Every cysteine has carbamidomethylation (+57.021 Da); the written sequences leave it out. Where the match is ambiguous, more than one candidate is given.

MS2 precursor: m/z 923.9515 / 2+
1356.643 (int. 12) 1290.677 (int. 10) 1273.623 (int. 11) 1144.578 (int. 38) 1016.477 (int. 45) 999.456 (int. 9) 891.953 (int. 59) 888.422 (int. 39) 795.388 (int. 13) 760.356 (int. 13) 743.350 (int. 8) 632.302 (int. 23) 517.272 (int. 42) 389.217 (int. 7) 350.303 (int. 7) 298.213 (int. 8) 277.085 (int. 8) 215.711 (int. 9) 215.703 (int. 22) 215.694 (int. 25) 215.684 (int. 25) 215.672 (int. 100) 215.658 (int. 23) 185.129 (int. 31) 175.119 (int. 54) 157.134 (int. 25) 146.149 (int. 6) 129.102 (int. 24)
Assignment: ALIEM[+15.9949]EKQQQDQVDR [very high, 99%]
Modifications: oxidation on M5
Molecular formula: C75H127N23O29S
Error: -0.3 ppm
Matched intensity: 59%
Bond coverage: 11 of 14
Source protein: Non-POU domain-containing octamer-binding protein (NONO, Q15233)
Organism: Homo sapiens
Annotated peaks: {"a2+": 157.13, "y1+": 175.12, "b2+": 185.13, "EM[+15.9949] internal": 277.09, "b3+": 298.21, "y3+": 389.22, "y4+": 517.27, "y5+": 632.30, "y6+": 760.36, "y7+": 888.42, "precursor-CH4SO++": 891.95, "y8-NH3+": 999.46, "y8+": 1016.48, "y9+": 1144.58, "y10+": 1273.62}

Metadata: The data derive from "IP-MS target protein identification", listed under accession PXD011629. Sample conditions: material: SDS-PAGE gel band of immunoprecipitate; treatment: immunoprecipitation with monoclonal antibody; extract: antibody pull-down, in-gel digest. The proteins were cleaved with trypsin. Ion dissociation was performed by HCD.